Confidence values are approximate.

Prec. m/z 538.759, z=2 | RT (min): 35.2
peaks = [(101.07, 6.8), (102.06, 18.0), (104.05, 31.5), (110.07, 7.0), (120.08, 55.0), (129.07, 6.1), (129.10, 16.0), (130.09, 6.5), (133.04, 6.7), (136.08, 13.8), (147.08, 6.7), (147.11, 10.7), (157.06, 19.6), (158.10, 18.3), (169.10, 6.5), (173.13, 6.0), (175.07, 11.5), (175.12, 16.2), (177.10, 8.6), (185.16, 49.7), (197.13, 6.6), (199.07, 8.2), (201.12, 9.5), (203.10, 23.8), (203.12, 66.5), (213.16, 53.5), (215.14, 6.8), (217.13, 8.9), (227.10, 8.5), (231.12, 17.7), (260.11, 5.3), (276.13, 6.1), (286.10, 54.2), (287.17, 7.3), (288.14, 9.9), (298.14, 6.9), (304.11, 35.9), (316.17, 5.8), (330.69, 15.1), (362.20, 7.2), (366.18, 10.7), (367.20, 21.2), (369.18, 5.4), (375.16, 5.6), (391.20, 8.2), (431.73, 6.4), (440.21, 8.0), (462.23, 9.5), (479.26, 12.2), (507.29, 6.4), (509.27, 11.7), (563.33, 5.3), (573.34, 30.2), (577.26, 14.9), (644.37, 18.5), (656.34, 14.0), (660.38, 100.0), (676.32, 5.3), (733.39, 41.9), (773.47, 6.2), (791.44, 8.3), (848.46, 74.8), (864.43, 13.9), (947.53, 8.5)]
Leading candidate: ESGFFFNTK (90%)
Chemical formula: C51H69N11O15
Share of listed intensity explained: 13%
Backbone bonds with an ion: 4 of 8
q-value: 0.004
Explained peaks:
  102.06 a1
  120.08 Imm-F
  129.10 y1-H2O
  130.09 y1-NH3
  147.11 y1
  199.07 b2-H2O
  362.20 y3
  509.27 y4
  656.34 y5
Probably mixed in: SSEIPAFIGR, charge 2, m/z 538.79; its peaks: b2 175.07, y1 175.12, b3 304.11, y5 563.33, y6 660.38, y7 773.47

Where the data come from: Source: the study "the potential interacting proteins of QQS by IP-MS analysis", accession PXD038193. This one is from Arabidopsis thaliana. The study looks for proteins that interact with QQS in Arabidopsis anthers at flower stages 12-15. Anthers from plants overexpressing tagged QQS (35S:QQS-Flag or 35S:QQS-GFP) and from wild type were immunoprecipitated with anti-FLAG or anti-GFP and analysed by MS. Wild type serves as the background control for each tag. The sample: material: anthers; time: flower stage 12-15; genotype: QQS overexpression (35S:QQS-GFP); extract: anti-GFP immunoprecipitation. The protein sample was treated with trypsin for digestion. The fragmentation method was HCD, and the measurements were made on LTQ.